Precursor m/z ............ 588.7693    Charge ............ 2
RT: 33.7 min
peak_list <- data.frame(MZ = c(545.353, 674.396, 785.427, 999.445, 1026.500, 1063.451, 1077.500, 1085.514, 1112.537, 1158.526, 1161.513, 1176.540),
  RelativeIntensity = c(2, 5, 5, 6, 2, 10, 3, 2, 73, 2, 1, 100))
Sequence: [Gln->pyro-Glu]-QEM[Oxidation]DERRTI
Reliability: probable
Close rivals: none close
Chemical formula: C46H77N15O19S; Precursor error: -0.0 ppm; Matched intensity: 3%; Cleavages seen: 2 of 8; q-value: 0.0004; Protein: Formin-binding protein 1-like (FNBP1L, Q5T0N5); Species: Homo sapiens; Measured neutral mass: 1175.524 Da
Peak annotations: y4+ (545.353), y5+ (674.396)

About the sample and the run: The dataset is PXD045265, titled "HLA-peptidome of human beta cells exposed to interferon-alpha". The sample derives from Homo sapiens. Sample conditions: strain: ECN90 beta-cell line; material: pancreatic beta cells; treatment: interferon-alpha; fraction: even HPLC fractions pool. The analysis was done without digesting the sample with a protease. MS/MS acquired on Q Exactive HF.